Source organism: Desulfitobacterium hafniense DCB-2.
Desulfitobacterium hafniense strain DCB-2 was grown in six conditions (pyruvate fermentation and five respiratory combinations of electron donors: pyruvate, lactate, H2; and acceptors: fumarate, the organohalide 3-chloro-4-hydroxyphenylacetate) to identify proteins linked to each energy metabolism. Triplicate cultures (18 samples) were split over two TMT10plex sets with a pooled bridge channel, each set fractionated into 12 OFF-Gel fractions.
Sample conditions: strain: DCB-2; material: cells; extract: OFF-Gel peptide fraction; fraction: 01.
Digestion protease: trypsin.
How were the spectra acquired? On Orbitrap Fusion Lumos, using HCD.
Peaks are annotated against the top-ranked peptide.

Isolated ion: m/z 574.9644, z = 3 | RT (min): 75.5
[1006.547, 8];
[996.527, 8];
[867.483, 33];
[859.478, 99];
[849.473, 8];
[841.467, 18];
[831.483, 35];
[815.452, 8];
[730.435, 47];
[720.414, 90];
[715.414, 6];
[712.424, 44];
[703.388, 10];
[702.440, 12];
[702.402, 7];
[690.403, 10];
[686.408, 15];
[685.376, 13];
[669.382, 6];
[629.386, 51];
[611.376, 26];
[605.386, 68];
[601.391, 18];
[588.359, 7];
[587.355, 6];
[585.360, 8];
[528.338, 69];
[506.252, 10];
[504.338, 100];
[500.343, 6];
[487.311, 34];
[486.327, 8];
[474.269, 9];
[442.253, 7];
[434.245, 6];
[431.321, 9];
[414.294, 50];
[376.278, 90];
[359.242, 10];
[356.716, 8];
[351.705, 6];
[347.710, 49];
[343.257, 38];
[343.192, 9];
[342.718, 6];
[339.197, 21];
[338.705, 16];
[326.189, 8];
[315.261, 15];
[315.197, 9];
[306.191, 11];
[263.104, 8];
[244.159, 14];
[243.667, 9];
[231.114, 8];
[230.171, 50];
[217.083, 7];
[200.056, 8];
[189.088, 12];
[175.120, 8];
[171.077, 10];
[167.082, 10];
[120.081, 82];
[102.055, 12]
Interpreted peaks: imm E = 102.055; y1 = 175.120; intact tag = 230.171; y3 = 359.242; b2-CH4SO = 442.253; y4 = 474.269; b2 = 506.252; y5 = 587.355; b4-CH4SO = 669.382; y6 = 715.414
Putative peptide: (tmt)-M(ox)EINQM(ox)QLDALR
Estimated probability: 75%